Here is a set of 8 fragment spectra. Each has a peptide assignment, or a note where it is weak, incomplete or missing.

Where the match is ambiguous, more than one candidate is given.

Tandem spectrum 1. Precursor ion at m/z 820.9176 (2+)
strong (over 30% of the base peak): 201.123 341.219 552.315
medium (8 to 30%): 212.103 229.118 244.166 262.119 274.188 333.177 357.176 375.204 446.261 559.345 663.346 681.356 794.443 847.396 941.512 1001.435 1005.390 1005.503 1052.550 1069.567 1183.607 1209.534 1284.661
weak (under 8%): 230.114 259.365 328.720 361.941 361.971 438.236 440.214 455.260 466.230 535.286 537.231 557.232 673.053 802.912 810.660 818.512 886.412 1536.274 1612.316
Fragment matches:
* 201.123 = a2
* 212.103 = int. PN
* 229.118 = b2
* 230.114 = int. QT
* 244.166 = y2
* 341.219 = y3
* 357.176 = b3
* 438.236 = y4-NH3
* 440.214 = b4-H2O
* 455.260 = y4
* 535.286 = y9^2+
* 552.315 = y5
* 663.346 = y6-H2O
* 681.356 = y6
* 794.443 = y7
* 847.396 = b7
* 941.512 = y8
* 1052.550 = y9-NH3
* 1069.567 = y9
* 1183.607 = y10
* 1284.661 = y11
Peptide matches:
* DLQTNQFLEPNPPK (0.99)
Modifications: none | Cleavages seen: 11 of 13 | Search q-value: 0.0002 | Protein: Nucleoporin NIC96 (NIC96, P34077) | Observed mass: 1639.821 Da | Order not fixed by the main ion series: D1-L2, P13-K14

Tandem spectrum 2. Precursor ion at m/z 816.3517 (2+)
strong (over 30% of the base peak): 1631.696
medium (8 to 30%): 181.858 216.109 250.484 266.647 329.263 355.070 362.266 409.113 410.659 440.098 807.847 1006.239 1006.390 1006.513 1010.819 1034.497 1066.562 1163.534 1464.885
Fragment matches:
* 807.847 = p-NH3^2+
* 1034.497 = y8
* 1163.534 = y9
* 1631.696 = p
Peptide matches:
* SEDHENDEEMIKR (0.60)
* none of these (0.40)
Observed mass: 1630.689 Da

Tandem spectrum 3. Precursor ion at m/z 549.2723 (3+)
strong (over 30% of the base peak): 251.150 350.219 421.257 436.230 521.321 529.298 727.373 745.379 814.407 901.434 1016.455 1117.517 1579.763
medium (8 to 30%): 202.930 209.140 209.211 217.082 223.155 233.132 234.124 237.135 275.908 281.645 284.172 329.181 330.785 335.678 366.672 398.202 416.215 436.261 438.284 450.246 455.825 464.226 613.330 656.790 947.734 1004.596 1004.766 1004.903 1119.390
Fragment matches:
* 284.172 = y2
* 329.181 = b3
* 398.202 = b4-H2O
* 416.215 = b4
* 529.298 = b5
* 613.330 = y5
* 727.373 = y6
* 745.379 = b7
* 814.407 = y7
* 901.434 = y8
* 1016.455 = y9
* 1117.517 = y10
Peptide matches:
* KEASLTDSSNESLHK (0.99)
Modifications: none | Cleavages seen: 9 of 14 | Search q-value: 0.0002 | Protein: Resistance to glucose repression protein 1 (REG1, Q00816) | Observed mass: 1644.795 Da | Order not fixed by the main ion series: K1-A3, E11-L13, H14-K15

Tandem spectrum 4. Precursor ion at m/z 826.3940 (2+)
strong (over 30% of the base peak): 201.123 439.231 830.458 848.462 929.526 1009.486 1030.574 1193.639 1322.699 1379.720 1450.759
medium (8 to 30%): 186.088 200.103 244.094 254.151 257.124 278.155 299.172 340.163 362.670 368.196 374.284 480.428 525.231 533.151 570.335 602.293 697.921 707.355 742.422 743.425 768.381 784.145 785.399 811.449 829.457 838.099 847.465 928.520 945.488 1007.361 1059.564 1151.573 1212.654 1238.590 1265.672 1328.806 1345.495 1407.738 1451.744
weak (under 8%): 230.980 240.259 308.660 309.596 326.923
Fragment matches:
* 200.103 = b2
* 278.155 = y2
* 299.172 = b3
* 525.231 = b5-NH3
* 768.381 = y6
* 945.488 = y9-CH4SO
* 1009.486 = y9
Peptide matches:
* QAVNETPGSPM[+15.9949]FVMK (0.75)
* QAVNETPGSPMFVM[+15.9949]K (0.15)
Protein: Acetyl-CoA carboxylase, mitochondrial (HFA1, P32874) | Observed mass: 1650.773 Da

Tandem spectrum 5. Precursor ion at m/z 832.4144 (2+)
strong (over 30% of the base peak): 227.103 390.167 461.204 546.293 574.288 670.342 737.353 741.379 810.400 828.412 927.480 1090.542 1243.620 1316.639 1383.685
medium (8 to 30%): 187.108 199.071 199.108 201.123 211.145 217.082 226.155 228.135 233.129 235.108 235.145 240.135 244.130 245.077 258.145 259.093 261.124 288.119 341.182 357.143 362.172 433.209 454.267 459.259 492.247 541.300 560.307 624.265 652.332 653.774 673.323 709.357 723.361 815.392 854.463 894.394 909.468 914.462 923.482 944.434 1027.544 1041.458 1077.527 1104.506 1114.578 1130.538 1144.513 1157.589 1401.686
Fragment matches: nothing assigned
Peptide matches: none found
Observed mass: 1662.814 Da

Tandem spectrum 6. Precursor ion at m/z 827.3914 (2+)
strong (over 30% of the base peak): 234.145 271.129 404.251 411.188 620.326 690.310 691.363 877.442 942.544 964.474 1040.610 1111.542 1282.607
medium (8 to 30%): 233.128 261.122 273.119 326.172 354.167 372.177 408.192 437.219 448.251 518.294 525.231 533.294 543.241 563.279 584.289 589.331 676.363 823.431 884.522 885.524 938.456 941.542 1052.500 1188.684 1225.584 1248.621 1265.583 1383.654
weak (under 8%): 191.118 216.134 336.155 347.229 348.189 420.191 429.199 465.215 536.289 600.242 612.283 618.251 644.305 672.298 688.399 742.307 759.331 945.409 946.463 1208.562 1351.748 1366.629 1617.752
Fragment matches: nothing assigned
Peptide matches: no peptide assigned
Observed mass: 1652.768 Da

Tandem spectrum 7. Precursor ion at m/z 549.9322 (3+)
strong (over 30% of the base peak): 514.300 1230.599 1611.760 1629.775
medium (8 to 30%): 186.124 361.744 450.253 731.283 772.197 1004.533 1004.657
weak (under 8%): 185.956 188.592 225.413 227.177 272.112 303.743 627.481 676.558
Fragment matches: nothing assigned
Peptide matches: none found
Observed mass: 1646.775 Da

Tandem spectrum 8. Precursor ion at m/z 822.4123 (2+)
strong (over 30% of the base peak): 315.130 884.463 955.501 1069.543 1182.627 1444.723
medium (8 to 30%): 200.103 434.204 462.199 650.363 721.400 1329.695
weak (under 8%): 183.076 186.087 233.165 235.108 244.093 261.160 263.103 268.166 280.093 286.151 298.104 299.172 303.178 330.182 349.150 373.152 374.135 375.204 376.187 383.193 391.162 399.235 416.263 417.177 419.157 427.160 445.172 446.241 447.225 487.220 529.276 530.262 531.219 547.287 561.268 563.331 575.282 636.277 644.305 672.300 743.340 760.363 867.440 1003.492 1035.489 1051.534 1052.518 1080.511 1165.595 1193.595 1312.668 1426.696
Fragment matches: nothing assigned
Peptide matches: no confident match
Observed mass: 1642.810 Da

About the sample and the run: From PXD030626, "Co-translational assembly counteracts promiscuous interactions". Sample source (organism): Saccharomyces cerevisiae. Strep-Tactin affinity pull-down eluates reduced (TCEP), alkylated (IAA), S-trap tryptic digestion, OASIS desalting; nano-LC C18 (50 cm) 90 min gradient, data-dependent HCD on Orbitrap Fusion Lumos. Sample conditions: material: affinity pull-down eluate. Protease used: trypsin. Spectra were acquired on Orbitrap Fusion Lumos. Multiply charged fragments may be listed at their singly charged m/z, since the data were charge-deconvoluted.